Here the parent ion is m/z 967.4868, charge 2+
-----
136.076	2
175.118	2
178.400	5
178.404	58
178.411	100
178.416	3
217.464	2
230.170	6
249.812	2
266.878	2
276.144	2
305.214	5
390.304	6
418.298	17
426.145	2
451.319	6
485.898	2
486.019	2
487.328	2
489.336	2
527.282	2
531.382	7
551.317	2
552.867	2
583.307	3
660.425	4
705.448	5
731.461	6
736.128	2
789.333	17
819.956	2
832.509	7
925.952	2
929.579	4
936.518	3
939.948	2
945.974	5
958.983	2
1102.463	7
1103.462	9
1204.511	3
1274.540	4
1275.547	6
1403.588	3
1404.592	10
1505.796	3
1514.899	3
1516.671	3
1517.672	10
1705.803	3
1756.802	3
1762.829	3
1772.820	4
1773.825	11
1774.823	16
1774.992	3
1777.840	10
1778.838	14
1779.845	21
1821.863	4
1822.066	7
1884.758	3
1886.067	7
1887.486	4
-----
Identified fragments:
789.333,y(6)
418.298,b(1)
832.509,b(5)
1102.463,y(9)
531.382,b(2)
731.461,b(4)
1275.547,y(11) M+1
390.304,a(1)
305.214,whole tag
1274.540,y(11)
660.425,b(3)
1403.588,y(12)
1516.671,y(13)
136.076,immonium Y
175.118,y(1)
Call: [+304.2071]-LLEATPTDSC[+57.0215]GYFR
Probability: 99%
Close rivals: n/a
Theoretical neutral mass: 1932.9576 Da
Precursor mass error: +0.7 ppm
Matched intensity: 20%
Cleavages seen: 7 of 13
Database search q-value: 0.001
Protein's organism: Homo sapiens
Measured neutral mass: 1932.959 Da
Order not fixed by the main ion series: P6-D8, S9-F13

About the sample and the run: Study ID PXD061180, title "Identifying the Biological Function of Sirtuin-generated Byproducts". The sample was taken from Homo sapiens. The sample: strain: HCT116; material: cell lysate; extract: soluble fraction after 48-58 °C heat gradient; multiplexed treatments: water control, O-acetyl-ADP-ribose, ADP-ribose, nicotinamide, NAD, AMP (1 mM each). Peptides were produced with trypsin as the protease. Mass spectrometer: Orbitrap Fusion Lumos. Fragmentation method: HCD.